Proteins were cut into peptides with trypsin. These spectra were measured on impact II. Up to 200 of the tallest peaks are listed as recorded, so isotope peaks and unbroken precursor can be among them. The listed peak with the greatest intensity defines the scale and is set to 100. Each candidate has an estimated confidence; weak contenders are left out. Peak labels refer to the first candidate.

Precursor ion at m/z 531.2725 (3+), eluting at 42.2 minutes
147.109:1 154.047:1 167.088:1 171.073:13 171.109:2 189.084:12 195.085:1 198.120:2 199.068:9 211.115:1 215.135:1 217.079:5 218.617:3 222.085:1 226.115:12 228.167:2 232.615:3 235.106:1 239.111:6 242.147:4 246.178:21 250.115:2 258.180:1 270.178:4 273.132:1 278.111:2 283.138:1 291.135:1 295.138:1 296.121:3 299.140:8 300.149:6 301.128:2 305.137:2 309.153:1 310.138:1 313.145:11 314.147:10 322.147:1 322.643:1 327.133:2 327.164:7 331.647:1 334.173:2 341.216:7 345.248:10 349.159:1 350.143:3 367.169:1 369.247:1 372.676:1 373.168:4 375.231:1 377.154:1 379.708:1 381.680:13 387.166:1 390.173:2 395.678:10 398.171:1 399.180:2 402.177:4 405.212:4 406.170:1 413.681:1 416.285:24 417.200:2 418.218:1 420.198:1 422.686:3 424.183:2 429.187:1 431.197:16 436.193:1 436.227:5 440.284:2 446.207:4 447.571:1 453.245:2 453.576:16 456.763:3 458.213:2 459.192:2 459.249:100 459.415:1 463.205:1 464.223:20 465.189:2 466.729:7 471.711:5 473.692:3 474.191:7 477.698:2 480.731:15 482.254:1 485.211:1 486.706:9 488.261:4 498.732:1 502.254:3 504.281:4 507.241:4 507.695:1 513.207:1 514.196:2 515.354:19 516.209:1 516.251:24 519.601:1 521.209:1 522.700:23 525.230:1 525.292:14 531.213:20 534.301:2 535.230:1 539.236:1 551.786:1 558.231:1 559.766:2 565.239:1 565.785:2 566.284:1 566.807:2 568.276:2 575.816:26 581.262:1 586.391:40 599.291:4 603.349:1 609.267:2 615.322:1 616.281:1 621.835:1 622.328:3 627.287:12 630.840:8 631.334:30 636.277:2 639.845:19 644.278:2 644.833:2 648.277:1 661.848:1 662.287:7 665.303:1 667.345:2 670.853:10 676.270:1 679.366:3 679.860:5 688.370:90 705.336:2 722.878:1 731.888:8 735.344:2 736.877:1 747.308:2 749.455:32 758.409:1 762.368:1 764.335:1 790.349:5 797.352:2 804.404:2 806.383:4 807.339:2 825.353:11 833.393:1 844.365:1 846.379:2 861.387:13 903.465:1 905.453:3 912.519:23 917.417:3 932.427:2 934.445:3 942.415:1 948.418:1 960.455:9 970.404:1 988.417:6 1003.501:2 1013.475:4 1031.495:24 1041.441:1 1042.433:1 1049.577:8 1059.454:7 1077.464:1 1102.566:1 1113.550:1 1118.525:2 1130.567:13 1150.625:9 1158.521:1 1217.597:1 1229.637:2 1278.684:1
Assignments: 246.178 y2 +VK; 345.248 y3 +V; 416.285 y4 +A; 515.354 y5 +V; 258.180 y5^2; 586.391 y6 +A; 749.455 y7 +Y; 375.231 y7^2; 912.519 y8 +Y; 456.763 y8^2; 1049.577 y9 +H; 525.292 y9^2; 1150.625 y10 +T; 575.816 y10^2; 1278.684 y11 +Q; 639.845 y11^2; 688.370 y12^2 +P; 459.249 y12^3; 731.888 y13^2 +S; 488.261 y13^3; 217.079 b2 +ES; 1077.464 b9; 539.236 b9^2; 566.807 y10-H2O^2; 630.840 y11-H2O^2; 631.334 y11-NH3^2; 679.366 y12-H2O^2; 679.860 y12-NH3^2; 722.878 y13-H2O^2; 296.121 b3-H2O; 424.183 b4-H2O; 525.230 b5-H2O; 662.287 b6-H2O; 331.647 b6-H2O^2; 825.353 b7-H2O; 988.417 b8-H2O; 1059.454 b9-H2O; 1158.521 b10-H2O; 665.303 b12-NH3^2; 235.106 int(YA); 273.132 int(HY-CO); 299.140 int(YY-CO); 301.128 int(HY); 309.153 int(PQT-H2O); 327.133 int(YY); 327.164 int(PQT); 341.216 int(AVAV); 349.159 int(QTH-H2O); 367.169 int(QTH); 369.247 int(VAVV); 398.171 int(YYA); 402.177 int(THY); 405.212 int(YAVA); 464.223 int(PQTH); 535.230 int(HYYA); 565.239 int(THYY); 627.287 int(PQTHY); 790.349 int(PQTHYY)
Candidate peptides:
- ESPQTHYYAVAVVK (0.99)
PTMs: none
Formula: C73H110N18O22
Error: -5.4 ppm
Matched intensity: 55%
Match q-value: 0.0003
Order taken from the database: V13-K14